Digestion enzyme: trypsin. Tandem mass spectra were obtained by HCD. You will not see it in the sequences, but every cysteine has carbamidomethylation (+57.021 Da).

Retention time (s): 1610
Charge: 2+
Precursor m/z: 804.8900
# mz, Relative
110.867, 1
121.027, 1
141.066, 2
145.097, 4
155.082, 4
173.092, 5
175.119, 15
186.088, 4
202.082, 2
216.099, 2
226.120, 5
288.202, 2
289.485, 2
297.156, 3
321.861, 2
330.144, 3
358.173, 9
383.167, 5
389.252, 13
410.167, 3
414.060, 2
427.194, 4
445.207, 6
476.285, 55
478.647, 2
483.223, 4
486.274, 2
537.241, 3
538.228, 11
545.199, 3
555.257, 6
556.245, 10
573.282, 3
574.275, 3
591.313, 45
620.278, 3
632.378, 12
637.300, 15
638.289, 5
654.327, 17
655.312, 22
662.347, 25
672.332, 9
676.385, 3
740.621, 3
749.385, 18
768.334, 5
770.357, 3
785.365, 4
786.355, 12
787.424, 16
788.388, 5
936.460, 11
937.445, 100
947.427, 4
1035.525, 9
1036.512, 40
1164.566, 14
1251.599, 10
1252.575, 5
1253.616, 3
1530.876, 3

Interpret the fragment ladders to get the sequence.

The 2+ precursor ion, m/z 804.8900, has neutral mass 1607.765 Da.

For the y series, read from the C-terminus and start from water plus a proton (19.018):
y1 175.119: +156.101 = R
y2 288.202: +113.083 = L/I
y3 389.252: +101.050 = T
y4 476.285: +87.033 = S
y5 591.313: +115.028 = a gap consistent with D
y6 662.347: +71.034 = A
y7 749.385: +87.038 = S
y9 937.445: +188.060 = perhaps G + M, or S + T (order unknown)
y10 1036.512: +99.067 = V
y11 1164.566: +128.054 = Q
y12 1251.599: +87.033 = S
Remainder from the last y ion to MH+: 357.17 = a gap, left open

b-ion ladder, read starting at the N-terminus, from a single proton (1.007):
b2 173.092: +172.085 = perhaps A + T (order unknown)
b4 358.173: +185.081 = perhaps A + N, or G + Q (order unknown)
b5 445.207: +87.034 = S
b7 672.332: +227.125 = perhaps A + R, or L/I + N, or Q + V (order unknown)
b 947.427: +275.095 = perhaps M(+15.99) + Q (order unknown)

Sequence with mass gaps: (172.085 Da)(185.081 Da)SQV(188.060 Da)SA(115.028 Da)STLR. L = Leu or Ile.

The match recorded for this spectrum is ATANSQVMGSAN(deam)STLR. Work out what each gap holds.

172.085: AT, 172.085 by calculation
185.081: AN, 185.080 by calculation
188.060: MG, 188.062 by calculation
115.028: N(deam), 115.027 by calculation
Whole peptide: calculated 1607.757 Da, measured 1607.765.

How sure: near certain
Peaks accounted for: 145.097 a2, 155.082 b2-H2O, 173.092 b2, 175.119 y1, 186.088 internal AN, 202.082 internal NS, 216.099 internal SQ, 226.120 b3-H2O, 288.202 y2, 330.144 internal NSQ, 358.173 b4, 389.252 y3, 427.194 b5-H2O, 445.207 b5, 476.285 y4, 555.257 b6-H2O, 556.245 b6-NH3, 574.275 y5-NH3, 591.313 y5, 654.327 b7-H2O, 655.312 b7-NH3, 662.347 y6, 672.332 b7, 749.385 y7, 785.365 b8-H2O, 786.355 b8-NH3, 788.388 y8-H2O, 937.445 y9, 947.427 b10, 1036.512 y10, 1164.566 y11, 1251.599 y12